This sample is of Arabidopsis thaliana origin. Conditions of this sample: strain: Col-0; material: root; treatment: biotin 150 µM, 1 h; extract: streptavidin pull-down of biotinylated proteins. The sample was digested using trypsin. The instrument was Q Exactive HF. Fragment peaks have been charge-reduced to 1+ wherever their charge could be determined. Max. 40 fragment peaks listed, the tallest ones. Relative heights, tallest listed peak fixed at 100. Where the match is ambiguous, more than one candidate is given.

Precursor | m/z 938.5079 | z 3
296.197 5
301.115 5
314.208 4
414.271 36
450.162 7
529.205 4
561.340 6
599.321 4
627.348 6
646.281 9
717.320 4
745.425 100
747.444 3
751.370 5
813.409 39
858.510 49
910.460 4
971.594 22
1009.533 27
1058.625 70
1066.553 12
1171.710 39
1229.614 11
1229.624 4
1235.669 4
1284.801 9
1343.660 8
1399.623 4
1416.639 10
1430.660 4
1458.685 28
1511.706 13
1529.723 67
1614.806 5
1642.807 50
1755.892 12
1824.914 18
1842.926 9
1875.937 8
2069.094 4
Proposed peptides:
- ILREDGEPVGYNDALISILPSFPGIK, probability 0.99
Modifications: none
Molecular formula: C129H205N31O39
Intensity explained: 93%
Cleavages seen: 16 of 25
Order not shown by the fragments: I1-D5, G6-E7, P20-S21, P23-K26
Peak annotations: [(296.197, "LIS-H2O internal"), (301.115, "NDA internal"), (314.208, "LIS internal"), (414.271, "y4"), (450.162, "GYND internal"), (561.340, "y5"), (599.321, "PSFPGI internal"), (627.348, "b5"), (646.281, "PVGYND internal"), (745.425, "y7"), (813.409, "b7"), (858.510, "y8"), (910.460, "b8"), (971.594, "y9"), (1009.533, "b9"), (1058.625, "y10"), (1066.553, "b10"), (1171.710, "y11"), (1229.614, "b11"), (1284.801, "y12"), (1343.660, "b12"), (1458.685, "b13"), (1511.706, "b14-H2O"), (1529.723, "b14"), (1614.806, "a15"), (1642.807, "b15"), (1755.892, "b16"), (1824.914, "b17-H2O"), (1842.926, "b17"), (2069.094, "b19")]